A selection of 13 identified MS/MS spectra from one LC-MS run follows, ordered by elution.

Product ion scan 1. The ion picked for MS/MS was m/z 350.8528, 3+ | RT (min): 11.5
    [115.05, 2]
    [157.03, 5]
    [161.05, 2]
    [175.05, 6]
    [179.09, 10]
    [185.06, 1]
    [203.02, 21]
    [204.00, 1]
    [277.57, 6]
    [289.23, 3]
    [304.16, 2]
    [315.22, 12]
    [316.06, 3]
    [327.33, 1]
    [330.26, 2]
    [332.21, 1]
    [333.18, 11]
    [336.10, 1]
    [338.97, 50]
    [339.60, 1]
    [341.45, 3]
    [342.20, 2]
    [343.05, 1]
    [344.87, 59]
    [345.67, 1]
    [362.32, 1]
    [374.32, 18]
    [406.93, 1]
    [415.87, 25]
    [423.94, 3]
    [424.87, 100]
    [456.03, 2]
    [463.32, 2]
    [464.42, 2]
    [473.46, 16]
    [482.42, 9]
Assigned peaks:
m/z 175.05: a2
m/z 203.02: b2
m/z 289.23: y5++
m/z 304.16: b3
m/z 333.18: a4
m/z 374.32: y7++
m/z 415.87: y8-H2O++
m/z 424.87: y8++
m/z 473.46: y9-H2O++
m/z 482.42: y9++
Peptide call: SDTGINTSKK
Chance of being right: 0.99
Alternatives: none found
Mods: none; Monoisotopic mass: 1049.5353 Da; Protein: Precursor of the S-layer proteins (slpA, Q183M8); Protein positions: 471-480; Precursor neutral mass: 1049.537 Da

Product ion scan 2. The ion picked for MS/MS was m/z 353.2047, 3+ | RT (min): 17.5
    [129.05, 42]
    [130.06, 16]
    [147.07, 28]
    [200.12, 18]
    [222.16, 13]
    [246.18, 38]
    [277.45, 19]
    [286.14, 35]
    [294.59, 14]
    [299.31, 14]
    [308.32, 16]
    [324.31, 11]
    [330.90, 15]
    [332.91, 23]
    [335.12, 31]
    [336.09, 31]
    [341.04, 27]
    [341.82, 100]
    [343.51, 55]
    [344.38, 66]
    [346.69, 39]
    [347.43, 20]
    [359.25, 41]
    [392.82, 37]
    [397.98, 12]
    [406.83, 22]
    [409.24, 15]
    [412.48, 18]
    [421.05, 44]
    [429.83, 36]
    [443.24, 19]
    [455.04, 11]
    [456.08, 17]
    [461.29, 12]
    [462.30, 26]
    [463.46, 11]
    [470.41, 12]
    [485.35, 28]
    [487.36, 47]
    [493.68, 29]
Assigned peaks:
m/z 129.05: y1-H2O
m/z 147.07: y1
m/z 200.12: b2
m/z 222.16: b4++
m/z 246.18: y2
m/z 286.14: b5++
m/z 308.32: y5++
m/z 347.43: precursor-H2O+++
m/z 359.25: y3
m/z 406.83: b7++
m/z 429.83: y7++
m/z 443.24: b4
m/z 487.36: y4
Peptide call: AKQDQQIVK
Chance of being right: 0.99
Alternatives: none found
Mods: none; Monoisotopic mass: 1056.5928 Da; Protein: Flagellar hook-associated protein 2 (fliD, Q18CX9); Protein positions: 36-44; Precursor neutral mass: 1056.592 Da

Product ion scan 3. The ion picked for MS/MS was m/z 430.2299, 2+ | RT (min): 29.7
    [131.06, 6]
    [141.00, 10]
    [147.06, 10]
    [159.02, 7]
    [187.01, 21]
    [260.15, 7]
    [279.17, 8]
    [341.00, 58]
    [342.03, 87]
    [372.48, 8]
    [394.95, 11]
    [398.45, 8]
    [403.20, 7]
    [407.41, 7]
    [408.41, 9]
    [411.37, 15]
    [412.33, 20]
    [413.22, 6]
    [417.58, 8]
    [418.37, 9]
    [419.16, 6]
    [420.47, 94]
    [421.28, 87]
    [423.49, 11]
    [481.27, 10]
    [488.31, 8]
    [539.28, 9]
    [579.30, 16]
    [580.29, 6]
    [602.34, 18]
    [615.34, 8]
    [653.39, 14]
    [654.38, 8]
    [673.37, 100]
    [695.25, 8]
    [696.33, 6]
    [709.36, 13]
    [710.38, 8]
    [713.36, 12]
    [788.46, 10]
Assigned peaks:
m/z 147.06: y1
m/z 159.02: a2
m/z 187.01: b2
m/z 260.15: y2
m/z 394.95: y7++
m/z 488.31: y4
m/z 602.34: y5
m/z 673.37: y6
m/z 695.25: b7-H2O
m/z 713.36: b7
m/z 788.46: y7
Peptide call: ADANDIIK
Chance of being right: 0.99
Alternatives: none found
Mods: none; Monoisotopic mass: 858.4447 Da; Protein: Cell surface protein cwp66 (cwp66, Q183M7); Protein positions: 347-354; Precursor neutral mass: 858.445 Da

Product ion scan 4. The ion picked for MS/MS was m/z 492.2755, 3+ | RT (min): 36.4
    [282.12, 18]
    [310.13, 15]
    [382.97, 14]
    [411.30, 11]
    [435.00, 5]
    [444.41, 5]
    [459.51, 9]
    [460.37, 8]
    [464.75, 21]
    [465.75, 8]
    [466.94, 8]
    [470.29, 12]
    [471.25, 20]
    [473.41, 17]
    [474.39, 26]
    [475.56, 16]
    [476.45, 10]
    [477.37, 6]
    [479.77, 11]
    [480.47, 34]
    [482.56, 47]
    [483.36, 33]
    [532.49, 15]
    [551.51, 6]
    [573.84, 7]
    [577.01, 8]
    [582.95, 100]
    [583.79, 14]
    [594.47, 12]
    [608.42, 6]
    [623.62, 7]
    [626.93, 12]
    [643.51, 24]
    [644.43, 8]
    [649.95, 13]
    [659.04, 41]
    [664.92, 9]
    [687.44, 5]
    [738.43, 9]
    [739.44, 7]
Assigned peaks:
m/z 444.41: y4
m/z 473.41: y13+++
m/z 594.47: y11++
m/z 608.42: b12++
m/z 659.04: y12++
m/z 664.92: b13++
Peptide call: GTEEKVTASQAIIK
Chance of being right: 0.90
Alternatives: none found
Mods: none; Monoisotopic mass: 1473.8039 Da; Protein: Threonine synthase (thrC, Q185Q9); Protein positions: 8-21; Precursor neutral mass: 1473.805 Da

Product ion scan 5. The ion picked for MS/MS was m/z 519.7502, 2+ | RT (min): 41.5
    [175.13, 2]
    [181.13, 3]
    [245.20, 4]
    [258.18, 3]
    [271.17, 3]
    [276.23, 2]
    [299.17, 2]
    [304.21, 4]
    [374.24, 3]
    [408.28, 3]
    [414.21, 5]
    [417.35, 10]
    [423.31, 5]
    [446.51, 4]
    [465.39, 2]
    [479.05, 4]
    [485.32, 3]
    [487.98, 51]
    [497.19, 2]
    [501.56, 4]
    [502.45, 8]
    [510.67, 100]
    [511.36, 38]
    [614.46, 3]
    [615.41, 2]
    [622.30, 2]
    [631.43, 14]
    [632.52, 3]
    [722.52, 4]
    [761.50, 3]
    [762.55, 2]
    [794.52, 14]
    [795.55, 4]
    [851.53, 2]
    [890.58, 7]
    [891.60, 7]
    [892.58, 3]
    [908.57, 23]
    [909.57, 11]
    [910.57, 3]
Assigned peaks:
m/z 175.13: y1
m/z 245.20: b2
m/z 304.21: y2
m/z 408.28: b3
m/z 417.35: y3
m/z 446.51: y7++
m/z 510.67: precursor-H2O++
m/z 614.46: y5-NH3
m/z 615.41: y5-NH3 isotope
m/z 622.30: b5
m/z 631.43: y5
m/z 632.52: y5 isotope
m/z 794.52: y6
m/z 795.55: y6 isotope
m/z 891.60: y7
m/z 892.58: y7 isotope
Peptide call: M(ox)PYDVLER
Chance of being right: 0.99
Alternatives: none found
Mods: oxidation on M1; Monoisotopic mass: 1037.4852 Da; Protein: GMP synthase [glutamine-hydrolyzing] (guaA, Q18CT8); Protein positions: 474-481; Precursor neutral mass: 1037.486 Da

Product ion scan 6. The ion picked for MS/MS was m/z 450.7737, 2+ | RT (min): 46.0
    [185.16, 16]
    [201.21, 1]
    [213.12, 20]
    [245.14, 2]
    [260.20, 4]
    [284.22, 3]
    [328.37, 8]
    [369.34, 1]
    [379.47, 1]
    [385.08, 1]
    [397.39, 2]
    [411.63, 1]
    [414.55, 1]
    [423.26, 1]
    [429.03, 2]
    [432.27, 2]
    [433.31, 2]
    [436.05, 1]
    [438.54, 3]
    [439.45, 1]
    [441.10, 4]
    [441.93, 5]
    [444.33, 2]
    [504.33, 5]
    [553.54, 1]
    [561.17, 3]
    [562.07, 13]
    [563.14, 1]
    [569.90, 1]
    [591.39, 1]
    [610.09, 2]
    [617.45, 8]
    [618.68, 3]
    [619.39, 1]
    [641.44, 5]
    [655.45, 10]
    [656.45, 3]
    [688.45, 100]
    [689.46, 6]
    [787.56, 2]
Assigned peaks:
m/z 185.16: a2
m/z 213.12: b2
m/z 284.22: b3
m/z 397.39: b4
m/z 441.93: precursor-H2O++
m/z 504.33: y4
m/z 617.45: y5
m/z 688.45: y6
m/z 689.46: y6 isotope
m/z 787.56: y7
Peptide call: LVALELDK
Chance of being right: 0.98
Alternatives: none found
Mods: none; Monoisotopic mass: 899.5328 Da; Precursor neutral mass: 899.533 Da

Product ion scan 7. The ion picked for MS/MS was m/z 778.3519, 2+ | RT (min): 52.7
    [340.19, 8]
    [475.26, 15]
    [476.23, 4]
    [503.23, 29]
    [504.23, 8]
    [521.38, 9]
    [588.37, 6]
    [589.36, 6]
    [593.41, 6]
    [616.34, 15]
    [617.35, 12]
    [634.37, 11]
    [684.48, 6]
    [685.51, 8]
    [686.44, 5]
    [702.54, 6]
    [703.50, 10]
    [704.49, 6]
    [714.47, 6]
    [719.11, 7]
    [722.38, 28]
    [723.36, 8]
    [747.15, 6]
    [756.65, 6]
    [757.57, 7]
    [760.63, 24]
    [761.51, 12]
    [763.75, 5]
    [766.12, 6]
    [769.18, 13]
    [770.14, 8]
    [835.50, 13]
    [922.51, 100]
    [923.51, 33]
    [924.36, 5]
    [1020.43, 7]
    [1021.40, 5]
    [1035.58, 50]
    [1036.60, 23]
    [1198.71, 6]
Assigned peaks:
m/z 340.19: b3-H2O
m/z 503.23: b4-H2O
m/z 521.38: b4
m/z 616.34: b5-H2O
m/z 634.37: b5
m/z 703.50: b6-H2O
m/z 722.38: y6
m/z 723.36: y6 isotope
m/z 769.18: precursor-H2O++
m/z 835.50: y7
m/z 922.51: y8
m/z 923.51: y8 isotope
m/z 1035.58: y9
m/z 1036.60: y9 isotope
m/z 1198.71: y10
Peptide call: ENNYISIDEAMEK
Chance of being right: 0.90
Alternatives: none found
Mods: none; Monoisotopic mass: 1554.6872 Da; Protein: M18 family aminopeptidase (CD630_10720, Q18AS5); Protein positions: 53-65; Precursor neutral mass: 1554.689 Da

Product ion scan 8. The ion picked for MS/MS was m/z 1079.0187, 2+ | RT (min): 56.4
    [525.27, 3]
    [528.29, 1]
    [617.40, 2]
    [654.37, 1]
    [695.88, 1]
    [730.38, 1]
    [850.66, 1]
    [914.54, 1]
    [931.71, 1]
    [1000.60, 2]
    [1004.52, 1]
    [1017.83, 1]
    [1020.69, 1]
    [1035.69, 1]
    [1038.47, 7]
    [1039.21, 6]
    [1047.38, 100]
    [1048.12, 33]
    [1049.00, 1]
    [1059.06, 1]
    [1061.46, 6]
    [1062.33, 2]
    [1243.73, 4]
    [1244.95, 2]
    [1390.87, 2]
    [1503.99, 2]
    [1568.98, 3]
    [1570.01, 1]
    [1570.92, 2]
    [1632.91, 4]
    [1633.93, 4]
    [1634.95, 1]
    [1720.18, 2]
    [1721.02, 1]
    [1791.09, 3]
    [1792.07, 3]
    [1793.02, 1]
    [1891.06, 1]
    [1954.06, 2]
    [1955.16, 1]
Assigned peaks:
m/z 525.27: y5
m/z 914.54: y8
m/z 1243.73: b11
m/z 1390.87: b12
m/z 1503.99: b13
m/z 1632.91: b14
m/z 1633.93: b14 isotope
m/z 1791.09: b16
m/z 1792.07: b16 isotope
m/z 1954.06: b17
m/z 1955.16: b17 isotope
Peptide call: (pyro)-QALSYALNRNEM(ox)IESAYGK
Chance of being right: 0.90
Alternatives: none found
Mods: cyclisation to pyroglutamate on the N-terminus and oxidation on M12; Monoisotopic mass: 2156.0208 Da; Protein: ABC-type transport system, oligopeptide-family solute-binding protein (appA, Q183A6); Protein positions: 297-315; Precursor neutral mass: 2156.023 Da

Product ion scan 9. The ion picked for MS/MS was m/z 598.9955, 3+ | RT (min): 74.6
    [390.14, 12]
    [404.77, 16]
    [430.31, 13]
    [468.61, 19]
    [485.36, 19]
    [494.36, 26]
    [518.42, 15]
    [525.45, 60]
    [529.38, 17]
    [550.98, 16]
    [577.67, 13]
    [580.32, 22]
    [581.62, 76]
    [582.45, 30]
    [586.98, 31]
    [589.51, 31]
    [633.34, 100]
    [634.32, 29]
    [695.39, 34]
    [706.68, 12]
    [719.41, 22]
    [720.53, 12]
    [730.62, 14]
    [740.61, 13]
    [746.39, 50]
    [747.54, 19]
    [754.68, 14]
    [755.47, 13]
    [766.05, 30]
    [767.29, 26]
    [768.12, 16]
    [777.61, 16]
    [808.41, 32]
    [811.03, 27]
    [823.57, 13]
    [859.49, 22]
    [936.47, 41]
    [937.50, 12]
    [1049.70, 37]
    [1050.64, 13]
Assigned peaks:
m/z 390.14: y3
m/z 404.77: b8++
m/z 430.31: y7++
m/z 494.36: y8++
m/z 518.42: y4
m/z 525.45: b10++
m/z 550.98: y9++
m/z 581.62: b11++
m/z 633.34: y5
m/z 634.32: y5 isotope
m/z 695.39: b7
m/z 746.39: y6
m/z 747.54: y6 isotope
m/z 777.61: y13++
m/z 808.41: b8
m/z 811.03: b15++
m/z 859.49: y7
m/z 936.47: b9
m/z 937.50: b9 isotope
m/z 1049.70: b10
m/z 1050.64: b10 isotope
Peptide call: IGAPENLIQILDQQSR
Chance of being right: 0.99
Alternatives: none found
Mods: none; Monoisotopic mass: 1793.9636 Da; Protein: Succinate-semialdehyde dehydrogenase (NAD(P)+) (sucD, Q185L7); Protein positions: 167-182; Precursor neutral mass: 1793.965 Da

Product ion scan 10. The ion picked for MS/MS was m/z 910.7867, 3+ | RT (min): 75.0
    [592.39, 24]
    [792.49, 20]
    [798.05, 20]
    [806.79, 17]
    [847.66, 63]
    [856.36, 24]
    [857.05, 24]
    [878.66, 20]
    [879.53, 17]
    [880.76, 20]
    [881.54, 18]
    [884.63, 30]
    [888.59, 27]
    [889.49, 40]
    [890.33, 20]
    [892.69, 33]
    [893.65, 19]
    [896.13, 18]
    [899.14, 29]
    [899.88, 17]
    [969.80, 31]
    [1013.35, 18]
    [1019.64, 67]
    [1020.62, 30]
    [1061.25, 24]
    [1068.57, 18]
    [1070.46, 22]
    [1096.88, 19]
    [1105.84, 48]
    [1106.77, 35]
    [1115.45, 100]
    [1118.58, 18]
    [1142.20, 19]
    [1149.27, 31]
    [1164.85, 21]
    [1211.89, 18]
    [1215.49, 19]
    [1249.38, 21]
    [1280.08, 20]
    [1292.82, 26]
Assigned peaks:
m/z 592.39: y6
m/z 792.49: y8
m/z 806.79: b15++
m/z 856.36: b16++
m/z 884.63: y17++
m/z 888.59: b8-H2O or y9-H2O
m/z 889.49: b8-NH3 or y9-NH3
m/z 969.80: y19++ or b18++
m/z 1013.35: b19++
m/z 1019.64: y10
m/z 1020.62: y10 isotope
m/z 1070.46: b20++
m/z 1105.84: b21++
m/z 1115.45: y21++
m/z 1118.58: y11
m/z 1149.27: b22++
m/z 1164.85: y22++
m/z 1215.49: y23++
m/z 1249.38: b24++
m/z 1280.08: y24++
m/z 1292.82: b25++
Peptide call: TAETVYQIGDGM(ox)KDSVINSIASSLSK
Chance of being right: 0.99
Alternatives: none found
Mods: oxidation on M12; Monoisotopic mass: 2729.3429 Da; Protein: N-acetylmuramoyl-L-alanine amidase,autolysin cwp6 (cwp6, Q183L9); Protein positions: 448-473; Precursor neutral mass: 2729.338 Da

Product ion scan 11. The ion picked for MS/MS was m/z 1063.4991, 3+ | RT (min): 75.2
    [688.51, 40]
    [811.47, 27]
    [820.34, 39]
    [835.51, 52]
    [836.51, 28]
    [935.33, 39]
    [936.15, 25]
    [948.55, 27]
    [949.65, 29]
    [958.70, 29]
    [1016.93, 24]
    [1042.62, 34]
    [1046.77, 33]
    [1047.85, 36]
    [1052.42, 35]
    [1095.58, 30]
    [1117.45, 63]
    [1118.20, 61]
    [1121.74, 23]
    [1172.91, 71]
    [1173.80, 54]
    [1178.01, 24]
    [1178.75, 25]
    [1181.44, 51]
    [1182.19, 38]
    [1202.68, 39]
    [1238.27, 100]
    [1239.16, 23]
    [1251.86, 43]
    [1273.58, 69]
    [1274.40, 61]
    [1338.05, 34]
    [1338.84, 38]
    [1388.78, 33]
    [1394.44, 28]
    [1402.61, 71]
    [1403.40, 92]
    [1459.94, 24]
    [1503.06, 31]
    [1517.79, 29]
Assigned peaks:
m/z 688.51: y6
m/z 820.34: y14++
m/z 835.51: y7
m/z 836.51: y7 isotope
m/z 935.33: y16++ or y24+++
m/z 948.55: y8
m/z 1016.93: y17++
m/z 1047.85: b19++
m/z 1095.58: y9
m/z 1117.45: y19++
m/z 1178.01: b21++
m/z 1181.44: y20++
m/z 1273.58: y22++
m/z 1338.05: y23++
m/z 1402.61: y24++
Peptide call: ANSIEEAIQNSYDDGKNDEFIM(ox)PTVIMK
Chance of being right: 0.85
Alternatives: none found
Mods: oxidation on M22; Monoisotopic mass: 3187.4689 Da; Protein: 2,3-bisphosphoglycerate-independent phosphoglycerate mutase (gpmI, Q181T7); Protein positions: 211-238; Precursor neutral mass: 3187.475 Da

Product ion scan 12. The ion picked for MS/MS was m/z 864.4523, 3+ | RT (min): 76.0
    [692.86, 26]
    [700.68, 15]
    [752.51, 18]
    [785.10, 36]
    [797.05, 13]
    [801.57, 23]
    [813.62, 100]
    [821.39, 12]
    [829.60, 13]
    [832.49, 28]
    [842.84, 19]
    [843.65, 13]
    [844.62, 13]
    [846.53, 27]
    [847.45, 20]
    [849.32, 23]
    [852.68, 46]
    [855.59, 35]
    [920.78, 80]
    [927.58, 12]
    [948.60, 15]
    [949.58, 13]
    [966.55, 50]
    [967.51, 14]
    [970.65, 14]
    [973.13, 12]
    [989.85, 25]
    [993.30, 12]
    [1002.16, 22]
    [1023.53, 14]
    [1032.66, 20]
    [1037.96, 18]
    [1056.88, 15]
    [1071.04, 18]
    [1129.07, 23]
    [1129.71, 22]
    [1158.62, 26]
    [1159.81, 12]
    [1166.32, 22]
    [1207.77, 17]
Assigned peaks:
m/z 752.51: b6
m/z 785.10: y14++
m/z 813.62: y15++
m/z 920.78: y17++
m/z 948.60: b8-H2O
m/z 966.55: b8
m/z 967.51: b8 isotope
m/z 1002.16: y18++
m/z 1023.53: b9
m/z 1129.07: b20++
m/z 1158.62: y10
m/z 1159.81: y10 isotope
m/z 1166.32: y21++
m/z 1207.77: b11
Peptide call: M(ox)LNTLYTLGPSPEPNLTVLWSTK
Chance of being right: 0.90
Alternatives: none found
Mods: oxidation on M1; Monoisotopic mass: 2590.3353 Da; Protein: Formate acetyltransferase (plfB, Q189V5); Protein positions: 345-367; Precursor neutral mass: 2590.335 Da

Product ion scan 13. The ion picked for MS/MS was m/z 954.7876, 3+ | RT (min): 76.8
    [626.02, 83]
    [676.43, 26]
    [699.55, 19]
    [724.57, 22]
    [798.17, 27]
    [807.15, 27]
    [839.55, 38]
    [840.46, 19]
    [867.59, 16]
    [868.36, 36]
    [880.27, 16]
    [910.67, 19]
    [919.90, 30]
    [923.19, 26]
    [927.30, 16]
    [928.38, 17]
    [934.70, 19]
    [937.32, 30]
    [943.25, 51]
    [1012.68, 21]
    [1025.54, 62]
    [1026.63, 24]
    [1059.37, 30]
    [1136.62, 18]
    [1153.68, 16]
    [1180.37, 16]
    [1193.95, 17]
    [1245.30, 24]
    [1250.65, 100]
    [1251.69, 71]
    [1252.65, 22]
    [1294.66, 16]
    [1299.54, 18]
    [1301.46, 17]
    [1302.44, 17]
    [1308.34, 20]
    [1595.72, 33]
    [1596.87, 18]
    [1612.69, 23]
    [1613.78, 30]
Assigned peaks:
m/z 626.02: y10++
m/z 676.43: y6
m/z 699.55: y11++
m/z 724.57: b12-H2O++
m/z 807.15: b13++
m/z 839.55: y7
m/z 840.46: y7 isotope
m/z 910.67: b15-H2O++
m/z 919.90: b15++
m/z 1012.68: b16++
m/z 1025.54: y8
m/z 1026.63: y8 isotope
m/z 1059.37: y17++
m/z 1153.68: y9
m/z 1180.37: y19++
m/z 1250.65: y10
m/z 1308.34: b21++
m/z 1612.69: b13
Peptide call: QFVEEITKMEDDFPQWYTDVITK
Chance of being right: 0.90
Alternatives: none found
Mods: none; Monoisotopic mass: 2861.3470 Da; Protein: Proline--tRNA ligase 2 (proS2, Q18CD7); Protein positions: 7-29; Precursor neutral mass: 2861.341 Da

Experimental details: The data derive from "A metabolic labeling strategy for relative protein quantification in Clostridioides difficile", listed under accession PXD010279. The sample analysed here came from Clostridioides difficile 630. Sample details: strain: 630Δerm; material: cells; extract: cytosolic protein fraction; medium: brain heart infusion (BHI) complex medium; time: late exponential phase; internal standard: 15N-labelled cells grown on 15N-CDCM. Digestion was done with trypsin. The peptide ions were fragmented by CID; the mass spectrometer was LTQ Orbitrap Velos. MS2 resolution: low (0.5 m/z tolerance).